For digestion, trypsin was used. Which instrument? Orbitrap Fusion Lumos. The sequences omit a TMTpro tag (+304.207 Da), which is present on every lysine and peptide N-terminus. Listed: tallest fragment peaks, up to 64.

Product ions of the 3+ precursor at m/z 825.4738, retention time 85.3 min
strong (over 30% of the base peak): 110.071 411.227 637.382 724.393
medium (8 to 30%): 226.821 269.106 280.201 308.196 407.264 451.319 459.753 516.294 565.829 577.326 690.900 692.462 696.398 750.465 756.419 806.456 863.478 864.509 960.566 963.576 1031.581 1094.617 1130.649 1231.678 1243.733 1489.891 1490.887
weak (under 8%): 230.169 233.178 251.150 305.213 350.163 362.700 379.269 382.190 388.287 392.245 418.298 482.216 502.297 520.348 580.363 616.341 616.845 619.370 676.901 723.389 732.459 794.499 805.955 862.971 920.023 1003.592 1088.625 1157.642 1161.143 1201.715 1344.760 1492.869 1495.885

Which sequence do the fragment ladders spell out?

The neutral mass is 2473.400 Da for the 3+ precursor at m/z 825.4738.

y-ion ladder, read starting at the C-terminus, from H2O plus a proton (19.018):
y1 451.319: +432.301 = K(+304.21)
y2 580.363: +129.044 = E
y3 637.382: +57.019 = G
y4 750.465: +113.083 = L/I
y5 864.509: +114.044 = N
y6 963.576: +99.067 = V
y7 1094.617: +131.041 = M
y8 1231.678: +137.061 = H
y9 1344.760: +113.082 = L/I
Delta (MH+ - last y): 1129.65 = a stretch that the mass alone does not identify

Take a proton (1.007) as the start and read the b series from the N-terminus:
b1 392.245: +391.238 = S with the terminal +304.21
b3 577.326: +185.081 = maybe A + N, or G + Q; order not shown
b4 724.393: +147.067 = F
b? 1031.581: +307.188 = a stretch that the mass alone does not identify
b? 1130.649: +99.068 = V
b? 1243.733: +113.084 = L/I

Combined: S<gap 185.081>F<gap 307.188>VLHMVNLGEK. These steps give only the mass of each gap. Mass does not tell L from I, so L stands for either.

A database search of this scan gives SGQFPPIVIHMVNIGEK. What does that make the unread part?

185.081 = GQ (calculated 185.080)
307.188 = PPI (calculated 307.190)
Whole peptide: calculated 2473.401 Da, measured 2473.400.

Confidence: very high
Peak annotations:
Imm-H	110.07
IH internal	251.15
HM internal	269.11
intact tag	305.21
PPI internal	308.20
IHM internal	382.19
b1	392.25
PPIV internal	407.26
y1	451.32
HMVN internal	482.22
PPIVI internal	520.35
b3	577.33
y2	580.36
y8++	616.34
y8++ 13C	616.85
y3-H2O	619.37
y3	637.38
b10++	690.90
a4	696.40
b4	724.39
y4-H2O	732.46
y4	750.47
b11++	756.42
b12++	805.96
b13++	862.97
b13++ 13C	863.48
y5	864.51
y6	963.58
a7	1003.59
b7	1031.58
y7	1094.62
b8	1130.65
y8	1231.68
b9	1243.73
y9	1344.76